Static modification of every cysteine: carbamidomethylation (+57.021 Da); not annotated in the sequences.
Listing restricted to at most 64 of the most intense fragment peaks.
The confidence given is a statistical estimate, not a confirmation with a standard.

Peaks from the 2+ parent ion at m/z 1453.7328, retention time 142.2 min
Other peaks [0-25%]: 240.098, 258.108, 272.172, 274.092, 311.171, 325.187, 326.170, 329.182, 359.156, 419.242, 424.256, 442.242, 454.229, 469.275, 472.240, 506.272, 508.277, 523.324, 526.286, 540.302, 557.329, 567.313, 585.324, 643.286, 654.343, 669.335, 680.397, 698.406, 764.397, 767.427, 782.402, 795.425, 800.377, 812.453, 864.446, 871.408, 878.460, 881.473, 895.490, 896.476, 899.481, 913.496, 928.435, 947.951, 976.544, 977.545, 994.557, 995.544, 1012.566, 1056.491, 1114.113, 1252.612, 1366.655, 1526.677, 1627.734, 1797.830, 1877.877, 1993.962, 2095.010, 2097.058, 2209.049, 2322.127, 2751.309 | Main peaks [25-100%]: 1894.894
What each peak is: [(272.172, "y2"), (419.242, "y3"), (506.272, "y4"), (669.335, "y5"), (800.377, "y6"), (871.408, "y7"), (928.435, "y8"), (1056.491, "y9"), (1252.612, "y11"), (1366.655, "y12"), (1526.677, "y13"), (1627.734, "y14"), (1797.830, "y16"), (1894.894, "y17"), (947.951, "y17^2"), (1993.962, "y18"), (2095.010, "y19"), (2209.049, "y20"), (2322.127, "y21"), (472.240, "b4"), (585.324, "b5"), (698.406, "b6"), (812.453, "b7"), (913.496, "b8"), (1012.566, "b9"), (1877.877, "y17-NH3"), (326.170, "b3-H2O"), (454.229, "b4-H2O"), (567.313, "b5-H2O"), (680.397, "b6-H2O"), (795.425, "b7-NH3"), (895.490, "b8-H2O"), (896.476, "b8-NH3"), (994.557, "b9-H2O"), (995.544, "b9-NH3"), (557.329, "a5"), (240.098, "internal-EQ-H2O"), (258.108, "internal-EQ"), (311.171, "internal-NPV"), (325.187, "internal-PVQ"), (329.182, "internal-LNT"), (359.156, "internal-TEQ"), (469.275, "internal-QILN"), (643.286, "internal-PGITCN")]
Rank 1: LTEQILNTVPGITCNPVQGAMYSFPR 99%
Modified residues: only the fixed ones
Precursor mass error: +1.5 ppm
Cleavages seen: 19 of 25
Observed mass: 2905.451 Da

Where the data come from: Source organism: Sparus aurata. The sample: material: liver; trial: net handling; time: 45 days. Proteins were digested with trypsin. The peptides were measured on Q Exactive.